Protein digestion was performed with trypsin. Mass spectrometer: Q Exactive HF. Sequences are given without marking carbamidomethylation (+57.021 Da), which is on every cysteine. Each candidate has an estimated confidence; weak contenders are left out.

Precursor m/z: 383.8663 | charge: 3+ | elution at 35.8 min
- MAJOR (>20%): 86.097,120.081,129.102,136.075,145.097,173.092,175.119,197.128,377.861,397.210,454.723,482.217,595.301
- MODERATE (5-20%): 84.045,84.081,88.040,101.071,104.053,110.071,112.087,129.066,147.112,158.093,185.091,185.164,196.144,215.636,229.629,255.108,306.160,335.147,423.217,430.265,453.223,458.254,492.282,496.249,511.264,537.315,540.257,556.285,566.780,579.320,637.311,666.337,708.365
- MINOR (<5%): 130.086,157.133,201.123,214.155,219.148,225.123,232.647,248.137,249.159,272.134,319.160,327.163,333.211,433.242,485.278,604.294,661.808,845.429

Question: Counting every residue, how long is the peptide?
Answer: Length: 9 residues.

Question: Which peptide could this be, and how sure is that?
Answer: QIDRPSFMR (confident)

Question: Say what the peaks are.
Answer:
* 175.119 = y1
* 306.160 = y2
* 453.223 = y3
* 540.257 = y4
* 637.311 = y5
* 319.160 = y5 2+
* 397.210 = y6 2+
* 454.723 = y7 2+
* 511.264 = y8 2+
* 158.093 = y1-NH3
* 225.123 = b2-NH3
* 496.249 = b4-NH3
* 248.137 = b4-H2O 2+
* 101.071 = a1
* 214.155 = a2
* 377.861 = parent-H2O 3+
* 185.091 = internal-PS
* 272.134 = internal-DR
* 84.045 = imm. Q-NH3
* 86.097 = imm. L/I
* 88.040 = imm. D
* 104.053 = imm. M
* 112.087 = imm. R-NH3
* 120.081 = imm. F

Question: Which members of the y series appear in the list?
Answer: y1, y2, y3, y4, y5, y6, y7 and y8.